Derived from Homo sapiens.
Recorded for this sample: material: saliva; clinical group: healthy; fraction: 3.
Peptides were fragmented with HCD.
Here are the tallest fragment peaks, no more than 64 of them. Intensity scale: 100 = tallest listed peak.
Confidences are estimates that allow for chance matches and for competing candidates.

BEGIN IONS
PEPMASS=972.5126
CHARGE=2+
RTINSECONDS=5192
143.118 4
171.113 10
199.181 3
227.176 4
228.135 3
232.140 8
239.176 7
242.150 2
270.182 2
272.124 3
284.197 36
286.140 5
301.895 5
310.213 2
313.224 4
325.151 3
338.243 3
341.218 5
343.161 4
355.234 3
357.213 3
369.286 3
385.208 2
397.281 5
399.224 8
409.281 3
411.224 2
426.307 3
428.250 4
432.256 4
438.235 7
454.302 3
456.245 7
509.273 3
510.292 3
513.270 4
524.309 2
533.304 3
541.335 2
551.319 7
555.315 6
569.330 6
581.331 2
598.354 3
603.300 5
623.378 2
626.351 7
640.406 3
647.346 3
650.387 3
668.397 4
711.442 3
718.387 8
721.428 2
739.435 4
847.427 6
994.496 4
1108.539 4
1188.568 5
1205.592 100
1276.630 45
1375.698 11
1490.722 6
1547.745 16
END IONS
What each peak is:
a2	143.118
b2	171.113
LL-CO internal	199.181
LL internal	227.176
y2	232.140
GDV internal	272.124
b3	284.197
LGD internal	286.140
GDVA internal	343.161
a4	369.286
LGDV internal	385.208
b4	397.281
LLGD internal	399.224
a5	426.307
y4	432.256
b5	454.302
y5	533.304
a6	541.335
b6-H2O	551.319
b6	569.330
y11²⁺	603.300
a7	640.406
y6	647.346
b7-H2O	650.387
b7	668.397
a8	711.442
y7	718.387
b8-H2O	721.428
b8	739.435
y8	847.427
y9	994.496
y10	1108.539
y11-NH3	1188.568
y11	1205.592
y12	1276.630
y13	1375.698
y14	1490.722
y15	1547.745
ID: GLLLGDVAPNFEANTTVGR
Estimated confidence: 99%
Lower-ranked matches: n/a
Elemental formula: C85H138N24O28
Intensity explained: 79%
Backbone bonds with an ion: 15 of 18
Protein match: Peroxiredoxin-6 (PRDX6, P30041)
Position in protein: 4-22
Species: Homo sapiens
Order taken from the database: G1-L2, T16-V17, G18-R19